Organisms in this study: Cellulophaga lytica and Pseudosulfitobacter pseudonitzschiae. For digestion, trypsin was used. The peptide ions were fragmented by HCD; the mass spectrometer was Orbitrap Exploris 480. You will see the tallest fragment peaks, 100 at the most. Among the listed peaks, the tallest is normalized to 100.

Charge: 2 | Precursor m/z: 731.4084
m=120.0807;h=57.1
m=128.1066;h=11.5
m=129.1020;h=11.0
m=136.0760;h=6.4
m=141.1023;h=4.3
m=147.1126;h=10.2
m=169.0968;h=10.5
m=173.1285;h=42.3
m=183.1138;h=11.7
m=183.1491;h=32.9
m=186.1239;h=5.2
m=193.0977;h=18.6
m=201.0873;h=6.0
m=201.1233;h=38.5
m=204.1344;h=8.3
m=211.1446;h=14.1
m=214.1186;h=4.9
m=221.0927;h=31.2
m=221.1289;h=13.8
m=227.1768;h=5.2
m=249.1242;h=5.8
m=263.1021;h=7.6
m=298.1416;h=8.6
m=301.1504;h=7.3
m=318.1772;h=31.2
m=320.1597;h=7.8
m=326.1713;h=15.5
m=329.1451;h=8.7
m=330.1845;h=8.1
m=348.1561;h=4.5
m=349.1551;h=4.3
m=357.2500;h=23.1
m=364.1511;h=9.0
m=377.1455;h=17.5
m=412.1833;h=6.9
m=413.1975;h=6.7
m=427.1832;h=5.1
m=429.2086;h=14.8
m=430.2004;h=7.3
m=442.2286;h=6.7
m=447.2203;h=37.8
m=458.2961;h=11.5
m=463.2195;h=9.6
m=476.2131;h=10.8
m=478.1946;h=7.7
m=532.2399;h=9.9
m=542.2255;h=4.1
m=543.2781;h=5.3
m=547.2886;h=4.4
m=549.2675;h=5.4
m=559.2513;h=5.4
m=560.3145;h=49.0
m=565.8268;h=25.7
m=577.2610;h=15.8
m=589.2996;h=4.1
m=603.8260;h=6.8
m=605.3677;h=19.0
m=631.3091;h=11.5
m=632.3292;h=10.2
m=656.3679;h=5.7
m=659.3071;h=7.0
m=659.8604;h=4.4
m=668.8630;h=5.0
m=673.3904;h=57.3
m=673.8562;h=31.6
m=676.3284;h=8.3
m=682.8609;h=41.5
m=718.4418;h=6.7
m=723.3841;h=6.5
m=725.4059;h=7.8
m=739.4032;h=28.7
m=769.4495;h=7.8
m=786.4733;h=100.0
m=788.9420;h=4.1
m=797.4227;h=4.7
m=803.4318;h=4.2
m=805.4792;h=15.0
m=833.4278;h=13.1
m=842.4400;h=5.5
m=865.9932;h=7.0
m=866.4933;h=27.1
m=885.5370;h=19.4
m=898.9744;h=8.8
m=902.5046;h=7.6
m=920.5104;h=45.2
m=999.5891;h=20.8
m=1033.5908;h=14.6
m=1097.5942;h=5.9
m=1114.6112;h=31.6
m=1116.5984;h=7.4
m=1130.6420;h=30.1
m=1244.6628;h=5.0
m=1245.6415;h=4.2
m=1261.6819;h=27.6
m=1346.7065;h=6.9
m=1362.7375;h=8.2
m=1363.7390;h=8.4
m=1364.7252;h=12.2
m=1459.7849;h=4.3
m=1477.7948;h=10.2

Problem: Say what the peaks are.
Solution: 120.0807 -> imm(F) | 129.1020 -> y1-H2O | 147.1126 -> y1 | 173.1285 -> a2 | 183.1138 -> b2-H2O | 186.1239 -> y2-H2O | 201.1233 -> b2 | 204.1344 -> y2 | 214.1186 -> int NV | 221.1289 -> int TF-CO | 227.1768 -> int LL | 249.1242 -> int TF | 263.1021 -> int FD | 301.1504 -> y3-NH3 | 318.1772 -> y3 | 329.1451 -> int DNV | 330.1845 -> b3-H2O | 364.1511 -> int TFD | 377.1455 -> int FDN | 429.2086 -> y4-H2O | 430.2004 -> y4-NH3 | 442.2286 -> int DNVL | 447.2203 -> y4 | 463.2195 -> b4 | 476.2131 -> int FDNV | 478.1946 -> int TFDN | 543.2781 -> y5-NH3 | 549.2675 -> a5 | 559.2513 -> b5-H2O | 577.2610 -> b5 | 656.3679 -> y6-NH3 | 659.3071 -> b6-NH3 | 673.3904 -> y6 | 676.3284 -> b6 | 769.4495 -> y7-NH3 | 786.4733 -> y7 | 885.5370 -> y8 | 902.5046 -> b8 | 999.5891 -> y9 | 1097.5942 -> y10-NH3 | 1114.6112 -> y10 | 1244.6628 -> y11-NH3 | 1261.6819 -> y11 | 1362.7375 -> y12 | 1363.7390 -> y12+i

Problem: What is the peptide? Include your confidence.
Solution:
- VTFDNVLLLENGK (prob. 0.90)
Further peaks fit a co-eluting peptide: GYVPAEENKKPGAAIGTIPIDSIFTPIK [z=4] - 221.0927 -> b2 | 320.1597 -> b3 | 357.2500 -> y3 | 458.2961 -> y4 | 605.3677 -> y5 | 805.4792 -> y7 | 920.5104 -> y8 | 1033.5908 -> y9 | 1130.6420 -> y10